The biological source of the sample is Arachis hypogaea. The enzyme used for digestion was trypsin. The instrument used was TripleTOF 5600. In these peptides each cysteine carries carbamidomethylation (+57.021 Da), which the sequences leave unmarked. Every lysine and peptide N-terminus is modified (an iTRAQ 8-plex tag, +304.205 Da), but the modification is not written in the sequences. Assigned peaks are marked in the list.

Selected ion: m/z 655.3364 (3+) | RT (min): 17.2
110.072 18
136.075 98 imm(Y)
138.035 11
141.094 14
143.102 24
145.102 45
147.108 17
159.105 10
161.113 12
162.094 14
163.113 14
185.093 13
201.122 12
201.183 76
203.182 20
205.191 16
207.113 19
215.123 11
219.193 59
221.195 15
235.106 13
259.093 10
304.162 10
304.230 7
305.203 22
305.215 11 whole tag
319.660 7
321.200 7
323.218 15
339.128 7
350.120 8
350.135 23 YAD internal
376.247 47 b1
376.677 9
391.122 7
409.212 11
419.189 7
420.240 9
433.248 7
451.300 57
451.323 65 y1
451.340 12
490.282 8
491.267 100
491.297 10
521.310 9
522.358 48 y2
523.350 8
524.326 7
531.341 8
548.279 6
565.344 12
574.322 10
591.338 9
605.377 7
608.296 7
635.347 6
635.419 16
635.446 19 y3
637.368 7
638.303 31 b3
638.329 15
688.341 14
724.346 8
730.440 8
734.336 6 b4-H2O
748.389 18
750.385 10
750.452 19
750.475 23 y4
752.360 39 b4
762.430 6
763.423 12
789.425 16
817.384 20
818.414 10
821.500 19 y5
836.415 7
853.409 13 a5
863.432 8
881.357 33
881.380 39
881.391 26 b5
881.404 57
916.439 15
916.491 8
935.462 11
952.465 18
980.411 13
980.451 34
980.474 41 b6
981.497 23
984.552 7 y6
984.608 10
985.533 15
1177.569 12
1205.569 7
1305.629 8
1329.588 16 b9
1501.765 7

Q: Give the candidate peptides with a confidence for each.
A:
* ADM[+15.9949]NEVYADLAK (prob. 0.99)